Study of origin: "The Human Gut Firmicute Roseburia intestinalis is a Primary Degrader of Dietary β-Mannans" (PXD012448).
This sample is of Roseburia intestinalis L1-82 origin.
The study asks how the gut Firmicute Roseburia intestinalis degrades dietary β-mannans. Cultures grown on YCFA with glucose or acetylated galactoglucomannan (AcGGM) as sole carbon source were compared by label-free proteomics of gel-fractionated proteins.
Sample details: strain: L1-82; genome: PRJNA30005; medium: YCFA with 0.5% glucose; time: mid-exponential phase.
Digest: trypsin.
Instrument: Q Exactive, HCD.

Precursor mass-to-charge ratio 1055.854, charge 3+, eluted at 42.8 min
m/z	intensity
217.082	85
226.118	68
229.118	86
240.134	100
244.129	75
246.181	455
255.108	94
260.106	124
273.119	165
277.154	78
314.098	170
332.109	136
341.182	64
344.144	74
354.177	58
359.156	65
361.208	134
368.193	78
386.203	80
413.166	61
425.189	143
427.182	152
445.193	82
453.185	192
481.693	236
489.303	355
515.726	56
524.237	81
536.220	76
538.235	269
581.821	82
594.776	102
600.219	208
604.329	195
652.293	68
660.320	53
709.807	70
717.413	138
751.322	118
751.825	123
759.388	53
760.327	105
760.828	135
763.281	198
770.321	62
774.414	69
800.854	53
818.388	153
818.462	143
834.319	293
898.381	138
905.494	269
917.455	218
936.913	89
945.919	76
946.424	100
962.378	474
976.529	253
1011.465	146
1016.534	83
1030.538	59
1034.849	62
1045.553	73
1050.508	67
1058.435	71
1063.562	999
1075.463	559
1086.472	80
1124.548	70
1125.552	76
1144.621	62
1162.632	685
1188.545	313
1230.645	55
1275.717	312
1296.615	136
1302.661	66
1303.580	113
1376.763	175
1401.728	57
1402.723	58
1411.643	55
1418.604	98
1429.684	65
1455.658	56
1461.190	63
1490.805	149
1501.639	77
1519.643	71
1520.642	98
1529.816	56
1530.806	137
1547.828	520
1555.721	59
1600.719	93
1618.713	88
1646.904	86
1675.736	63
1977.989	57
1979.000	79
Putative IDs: {"SNNHM[Oxidation]YAQIIDDTVGNTLVSASTLDKDVK": "99%"}
Chemical formula: C133H217N37O50S | Backbone bonds with an ion: 24 of 28 | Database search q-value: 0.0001 | Protein match: Large ribosomal subunit protein uL18 (rplR, C7GCY8) | Residues: 36-64 | Precursor neutral mass: 3164.540 Da
Annotation: 1063.562 is y10, 1162.632 is y11, 1075.463 is b9, 1547.828 is y15, 962.378 is b8, 246.181 is y2, 489.303 is y4, 1188.545 is b10, 1275.717 is y12, 834.319 is b7, 538.235 is b9 2+, 905.494 is y8, 976.529 is y9, 481.693 is b8 2+, 600.219 is b5, 763.281 is b6, 604.329 is y5, 453.185 is b4, 1376.763 is y13, 314.098 is DDT-H2O internal, 273.119 is GNT internal, 1490.805 is y14, 1011.465 is b9-CH4SO, 425.189 is a4, 818.462 is y7, 717.413 is y6, 898.381 is b8-CH4SO, 1530.806 is y15-NH3, 332.109 is DDT internal, 760.828 is b13 2+ iso1, 361.208 is y3, 751.825 is b13-H2O 2+ iso1, 751.322 is b13-H2O 2+, 1303.580 is b11, 760.327 is b13 2+, 594.776 is b10 2+, 946.424 is b17 2+ iso1, 1520.642 is b13 iso1, 1418.604 is b12, 255.108 is GNT-H2O internal, 1600.719 is b14-H2O, 936.913 is b17-H2O 2+, 1618.713 is b14, 229.118 is ID internal, 1646.904 is y16, 217.082 is DT internal, 581.821 is y11 2+, 445.193 is IDDT internal, 386.203 is GNTL internal, 1979.000 is y19 iso1, 1501.639 is b13-H2O, 536.220 is b5-CH4SO, 945.919 is b17 2+, 1125.552 is b10-CH4SO iso1, 244.129 is DK internal, 344.144 is IDD internal, 1045.553 is y10-H2O, 1519.643 is b13, 1058.435 is b9-NH3, 1124.548 is b10-CH4SO, 709.807 is b12 2+, 774.414 is y15 2+, 652.293 is b11 2+, 359.156 is DKD internal, 1675.736 is b15, 1144.621 is y11-H2O, 770.321 is b7-CH4SO, 1977.989 is y19, 1455.658 is b13-CH4SO, 1529.816 is y15-H2O, 800.854 is b14-H2O 2+